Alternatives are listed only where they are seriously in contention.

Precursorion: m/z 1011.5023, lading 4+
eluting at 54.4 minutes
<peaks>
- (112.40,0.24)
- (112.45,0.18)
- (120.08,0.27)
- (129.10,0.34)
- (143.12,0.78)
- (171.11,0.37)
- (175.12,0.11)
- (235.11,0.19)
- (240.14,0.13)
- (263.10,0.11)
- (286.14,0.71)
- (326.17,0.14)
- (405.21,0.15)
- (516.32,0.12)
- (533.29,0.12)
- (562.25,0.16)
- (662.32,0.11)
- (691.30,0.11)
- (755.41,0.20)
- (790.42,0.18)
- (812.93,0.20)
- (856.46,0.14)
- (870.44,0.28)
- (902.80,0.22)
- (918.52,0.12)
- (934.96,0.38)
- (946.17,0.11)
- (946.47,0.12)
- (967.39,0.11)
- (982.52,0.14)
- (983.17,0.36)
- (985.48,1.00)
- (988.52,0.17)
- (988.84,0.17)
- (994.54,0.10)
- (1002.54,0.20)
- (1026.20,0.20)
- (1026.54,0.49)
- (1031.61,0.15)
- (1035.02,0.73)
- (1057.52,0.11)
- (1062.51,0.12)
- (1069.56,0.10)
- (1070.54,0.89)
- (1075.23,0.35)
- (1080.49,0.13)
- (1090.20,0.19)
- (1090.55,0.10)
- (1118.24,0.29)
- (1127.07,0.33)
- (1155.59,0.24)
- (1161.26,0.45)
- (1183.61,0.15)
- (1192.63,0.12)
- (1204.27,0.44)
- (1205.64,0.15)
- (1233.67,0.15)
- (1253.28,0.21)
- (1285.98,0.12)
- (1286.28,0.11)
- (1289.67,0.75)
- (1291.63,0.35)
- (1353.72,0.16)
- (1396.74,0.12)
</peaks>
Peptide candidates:
- GLDFEEEFLQEKPDILAVTEDDLYSDIKKELC[+71.0371]AR, leaning
Interpreted peaks: {"175.12": "y1", "533.29": "y4", "662.32": "y5", "790.42": "y6", "918.52": "y7", "1031.61": "y8", "516.32": "y8^2", "1233.67": "y10", "1396.74": "y11", "755.41": "y12^2", "812.93": "y13^2", "870.44": "y14^2", "934.96": "y15^2", "985.48": "y16^2", "1035.02": "y17^2", "1070.54": "y18^2", "1127.07": "y19^2", "1183.61": "y20^2", "1289.67": "y22^2", "1353.72": "y23^2", "902.80": "y23^3", "988.52": "y25^3", "1026.20": "y26^3", "1075.23": "y27^3", "1118.24": "y28^3", "1161.26": "y29^3", "1204.27": "y30^3", "1253.28": "y31^3", "1291.63": "y32^3", "171.11": "b2", "286.14": "b3", "562.25": "b5", "691.30": "b6", "967.39": "b8", "1080.49": "b9", "143.12": "a2", "235.11": "int. DF-CO", "263.10": "int. DF", "326.17": "int. PDI", "120.08": "imm(F)", "1026.54": "y26^3 isotope"}

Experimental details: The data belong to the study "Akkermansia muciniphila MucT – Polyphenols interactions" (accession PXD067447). The sample was prepared from Akkermansia muciniphila ATCC BAA-835. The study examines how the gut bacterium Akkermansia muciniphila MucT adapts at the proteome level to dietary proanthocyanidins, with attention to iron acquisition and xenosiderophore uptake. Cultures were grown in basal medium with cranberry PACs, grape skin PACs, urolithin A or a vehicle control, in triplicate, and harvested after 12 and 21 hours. Sample conditions: strain: MucT (ATCC BAA-835); material: cells; medium: basal medium; treatment: vehicle control; time: 21 h. The sample was digested using trypsin. Fragmentation by HCD; spectra measured on Orbitrap Exploris 480.